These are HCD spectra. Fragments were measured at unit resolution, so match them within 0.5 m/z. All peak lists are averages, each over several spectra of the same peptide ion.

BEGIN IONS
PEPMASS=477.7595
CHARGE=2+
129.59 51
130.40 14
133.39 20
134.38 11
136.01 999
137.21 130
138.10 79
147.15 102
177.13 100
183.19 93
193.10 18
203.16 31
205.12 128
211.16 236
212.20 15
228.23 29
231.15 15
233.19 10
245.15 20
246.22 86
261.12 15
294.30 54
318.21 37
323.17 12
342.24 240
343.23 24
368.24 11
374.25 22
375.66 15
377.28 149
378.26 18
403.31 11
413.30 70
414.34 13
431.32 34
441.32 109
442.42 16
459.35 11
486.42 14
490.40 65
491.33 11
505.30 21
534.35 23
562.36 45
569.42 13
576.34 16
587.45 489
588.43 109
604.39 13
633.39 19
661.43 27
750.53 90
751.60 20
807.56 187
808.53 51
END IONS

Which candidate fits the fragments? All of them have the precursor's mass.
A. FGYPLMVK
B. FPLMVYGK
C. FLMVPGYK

A
A count of matched b and y ions gives 11 for A, 7 for B and 6 for C.

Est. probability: 99%
Labelled peaks: Imm-Y (136.01) | y5 (587.45) | y7 (807.56) | y3 (377.28) | b2 (205.12) | y5 isotope (588.43) | y1 (147.15) | a2 (177.13) | y6 (750.53) | y2 (246.22) | y4 (490.40) | y5++ (294.30) | b7 (808.53) | y2-H2O (228.23) | y6 isotope (751.60) | y3 isotope (378.26) | y4 isotope (491.33)